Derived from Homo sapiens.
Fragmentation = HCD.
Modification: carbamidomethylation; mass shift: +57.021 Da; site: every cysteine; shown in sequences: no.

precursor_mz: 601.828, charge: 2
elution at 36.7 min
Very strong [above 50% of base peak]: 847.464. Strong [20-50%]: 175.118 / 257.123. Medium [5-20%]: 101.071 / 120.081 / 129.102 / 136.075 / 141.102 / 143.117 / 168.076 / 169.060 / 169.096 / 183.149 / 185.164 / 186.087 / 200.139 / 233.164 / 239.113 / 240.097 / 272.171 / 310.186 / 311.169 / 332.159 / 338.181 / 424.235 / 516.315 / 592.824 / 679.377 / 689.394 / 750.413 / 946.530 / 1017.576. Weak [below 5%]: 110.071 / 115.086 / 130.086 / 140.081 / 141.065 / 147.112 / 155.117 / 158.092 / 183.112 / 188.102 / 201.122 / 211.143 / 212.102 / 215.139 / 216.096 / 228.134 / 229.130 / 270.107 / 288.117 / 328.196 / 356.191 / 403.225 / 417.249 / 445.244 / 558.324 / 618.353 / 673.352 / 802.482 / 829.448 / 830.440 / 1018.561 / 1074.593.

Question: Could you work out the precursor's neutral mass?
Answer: Computed: 1201.641 Da. Method: (m/z − 1.00728) × 2.

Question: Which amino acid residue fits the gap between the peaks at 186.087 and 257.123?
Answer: A residue mass of 71.037, that of alanine (A), matches the observed gap of 71.036.

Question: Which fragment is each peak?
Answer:
  175.12 y1
  403.23 y3
  516.32 y4
  679.38 y5
  750.41 y6
  847.46 y7
  424.24 y7++
  946.53 y8
  1017.58 y9
  1074.59 y10
  186.09 b2
  257.12 b3
  356.19 b4
  829.45 y7-H2O
  830.44 y7-NH3
  168.08 b2-H2O
  169.06 b2-NH3
  239.11 b3-H2O
  240.10 b3-NH3
  338.18 b4-H2O
  101.07 a1
  158.09 a2
  229.13 a3
  328.20 a4
  592.82 prec-H2O++
  141.10 PA-CO internal
  169.10 PA internal
  228.13 GAV internal
  332.16 PAY internal
  445.24 PAYL internal
  558.32 PAYLL internal
  673.35 PAYLLD internal
  136.08 Y immonium

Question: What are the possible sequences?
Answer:
1) QGAVPAYLLDR, 99%

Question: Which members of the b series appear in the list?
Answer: b2, b3 and b4.

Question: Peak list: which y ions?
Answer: y1, y3, y4, y5, y6, y7, y8, y9 and y10.

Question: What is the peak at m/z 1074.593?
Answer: m/z 1074.593 is due to y10, that is, the last 10 residues (GAVPAYLLDR), charge 1+.